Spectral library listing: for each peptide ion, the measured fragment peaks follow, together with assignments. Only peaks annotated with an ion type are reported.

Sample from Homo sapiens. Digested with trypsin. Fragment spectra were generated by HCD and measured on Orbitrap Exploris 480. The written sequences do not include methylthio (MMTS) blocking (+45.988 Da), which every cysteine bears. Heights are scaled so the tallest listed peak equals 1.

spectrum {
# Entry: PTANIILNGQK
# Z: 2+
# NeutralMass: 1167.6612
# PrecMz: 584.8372
mass	relative abundance	Annotation
129.102	1.00	y1-H2O
130.086	0.15	y1-NH3
147.112	0.20	y1
171.112	0.34	a2
181.097	0.15	b2-H2O
199.107	0.22	b2
252.136	0.11	b3-H2O
258.143	0.18	y2-NH3
315.165	0.25	y3-NH3
384.188	0.11	b4
497.268	0.11	b5
559.322	0.17	y5
672.403	0.23	y6
785.484	0.11	y7
899.529	0.12	y8
970.568	0.20	y9
1071.622	0.14	y10
}
Posterior probability: 99%